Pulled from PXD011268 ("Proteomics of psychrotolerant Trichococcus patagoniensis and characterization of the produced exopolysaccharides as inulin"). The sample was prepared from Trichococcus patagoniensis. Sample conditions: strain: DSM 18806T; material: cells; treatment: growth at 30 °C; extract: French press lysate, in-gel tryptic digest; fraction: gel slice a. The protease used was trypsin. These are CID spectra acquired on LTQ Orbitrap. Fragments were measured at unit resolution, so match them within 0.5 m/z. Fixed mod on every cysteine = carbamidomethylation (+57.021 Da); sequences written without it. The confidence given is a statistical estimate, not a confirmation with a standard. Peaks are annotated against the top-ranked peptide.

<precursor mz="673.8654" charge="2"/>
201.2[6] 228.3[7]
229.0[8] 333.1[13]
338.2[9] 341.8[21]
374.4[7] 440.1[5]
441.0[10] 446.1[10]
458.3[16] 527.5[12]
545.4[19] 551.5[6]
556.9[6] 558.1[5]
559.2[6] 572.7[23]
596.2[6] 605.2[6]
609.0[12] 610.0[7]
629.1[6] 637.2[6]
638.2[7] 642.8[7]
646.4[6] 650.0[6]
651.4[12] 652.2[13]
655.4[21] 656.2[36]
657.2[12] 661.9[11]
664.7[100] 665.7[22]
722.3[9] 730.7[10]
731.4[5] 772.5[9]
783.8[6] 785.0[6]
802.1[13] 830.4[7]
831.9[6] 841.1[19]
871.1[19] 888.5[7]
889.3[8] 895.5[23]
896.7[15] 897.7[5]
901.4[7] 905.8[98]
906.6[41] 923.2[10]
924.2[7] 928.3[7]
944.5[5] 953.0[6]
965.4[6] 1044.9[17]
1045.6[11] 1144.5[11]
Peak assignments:
  446.1 b5
  458.3 y4
  545.4 y5
  664.7 precursor-H2O++
  772.5 y7
  889.3 b9
  901.4 y8
  1045.6 y10
  1144.5 y11
Call: TTVGSENISPTIK
Probability correct: 99%
Calculated mass: 1345.7089 Da
Error: +5.4 ppm
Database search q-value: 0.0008
Taxon: Trichococcus patagoniensis
Precursor neutral mass: 1345.716 Da